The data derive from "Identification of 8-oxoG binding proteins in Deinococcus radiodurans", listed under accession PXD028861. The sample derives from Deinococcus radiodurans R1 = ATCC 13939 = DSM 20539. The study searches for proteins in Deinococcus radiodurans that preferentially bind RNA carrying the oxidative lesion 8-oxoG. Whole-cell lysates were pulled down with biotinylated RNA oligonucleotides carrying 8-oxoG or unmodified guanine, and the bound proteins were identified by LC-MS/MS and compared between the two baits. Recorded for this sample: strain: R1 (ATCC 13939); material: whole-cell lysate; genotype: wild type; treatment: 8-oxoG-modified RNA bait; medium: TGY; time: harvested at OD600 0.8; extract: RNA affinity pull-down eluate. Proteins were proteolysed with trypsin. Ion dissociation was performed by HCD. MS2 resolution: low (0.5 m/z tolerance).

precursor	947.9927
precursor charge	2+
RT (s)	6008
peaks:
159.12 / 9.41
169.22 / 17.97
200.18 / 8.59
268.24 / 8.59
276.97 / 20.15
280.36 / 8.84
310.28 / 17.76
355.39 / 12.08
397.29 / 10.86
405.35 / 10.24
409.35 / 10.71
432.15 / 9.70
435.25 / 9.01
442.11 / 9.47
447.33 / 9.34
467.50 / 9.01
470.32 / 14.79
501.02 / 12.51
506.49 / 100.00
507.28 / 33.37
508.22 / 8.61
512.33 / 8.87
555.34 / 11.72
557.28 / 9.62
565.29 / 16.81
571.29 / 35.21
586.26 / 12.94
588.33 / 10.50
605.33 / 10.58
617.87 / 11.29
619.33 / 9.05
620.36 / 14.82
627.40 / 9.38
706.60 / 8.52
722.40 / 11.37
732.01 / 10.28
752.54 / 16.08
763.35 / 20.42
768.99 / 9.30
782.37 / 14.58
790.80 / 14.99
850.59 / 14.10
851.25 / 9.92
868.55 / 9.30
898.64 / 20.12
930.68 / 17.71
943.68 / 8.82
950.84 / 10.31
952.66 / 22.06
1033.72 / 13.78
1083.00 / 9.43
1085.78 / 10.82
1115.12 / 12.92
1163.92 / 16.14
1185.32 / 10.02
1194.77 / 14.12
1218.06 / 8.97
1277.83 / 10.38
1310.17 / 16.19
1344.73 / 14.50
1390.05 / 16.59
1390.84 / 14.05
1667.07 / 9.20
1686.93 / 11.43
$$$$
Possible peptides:
* INGSDVDLEGLYIPVYK	almost certain, 99%
Modifications: none; Calculated monoisotopic mass: 1893.9724 Da; Error: -0.8 ppm; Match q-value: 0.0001; Observed mass: 1893.971 Da; Residues whose order the peaks leave open: I1-V6, L8-E9, G10-L11, Y16-K17
Assignments: y_2 310.28 | y_3 409.35 | y_4 506.49 | y_5 619.33 | y_6 782.37 | y_8 952.66 | y_10 1194.77 | b_6 586.26 | b_9 943.68 | b_3-17 268.24 | b_4-17 355.39 | b_5-17 470.32 | a_2 200.18